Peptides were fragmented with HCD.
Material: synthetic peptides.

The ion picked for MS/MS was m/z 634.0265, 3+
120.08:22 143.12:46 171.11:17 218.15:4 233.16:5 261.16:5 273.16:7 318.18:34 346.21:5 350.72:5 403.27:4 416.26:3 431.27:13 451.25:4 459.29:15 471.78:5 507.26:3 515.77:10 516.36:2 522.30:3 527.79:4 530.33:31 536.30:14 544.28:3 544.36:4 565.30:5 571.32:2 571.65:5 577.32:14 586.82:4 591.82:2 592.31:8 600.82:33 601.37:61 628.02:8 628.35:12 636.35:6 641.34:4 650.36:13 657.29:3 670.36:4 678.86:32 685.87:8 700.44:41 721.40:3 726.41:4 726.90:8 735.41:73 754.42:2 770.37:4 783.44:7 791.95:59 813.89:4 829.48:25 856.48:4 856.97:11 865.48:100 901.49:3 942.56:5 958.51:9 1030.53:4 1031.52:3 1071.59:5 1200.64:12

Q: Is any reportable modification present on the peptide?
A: Modifications to report: none.

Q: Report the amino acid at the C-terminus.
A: Lysine, written K.

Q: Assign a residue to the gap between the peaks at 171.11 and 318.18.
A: The spacing of 147.07 matches phenylalanine (F), whose residue mass is 147.07.

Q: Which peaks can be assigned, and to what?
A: y2 at 218.15 | y3 at 346.21 | y4 at 459.29 | y5 at 530.33 | y6 at 601.37 | y8 at 829.48 | y9 at 958.51 | y12^2 at 678.86 | y13^2 at 735.41 | y14^2 at 791.95 | y15^2 at 865.48 | y15^3 at 577.32 | b2 at 171.11 | b3 at 318.18 | b4 at 431.27 | b8 at 942.56 | b8^2 at 471.78 | b9 at 1071.59 | b9^2 at 536.30 | b10 at 1200.64 | b10^2 at 600.82 | b11^2 at 650.36 | b12^2 at 685.87 | b13^2 at 721.40 | y12-17^2 at 670.36 | y13-18^2 at 726.41 | y13-17^2 at 726.90 | y14-17^2 at 783.44 | y15-18^2 at 856.48 | y15-17^2 at 856.97 | b9-17^2 at 527.79 | b10-18^2 at 591.82 | b10-17^2 at 592.31 | a2 at 143.12 | a4 at 403.27 | precursor-18^3 at 628.02 | precursor-17^3 at 628.35 | int IF-28 at 233.16 | int IF at 261.16 | Imm-F at 120.08

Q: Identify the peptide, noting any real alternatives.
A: GIFLLRNQEEVAALQAK - 95%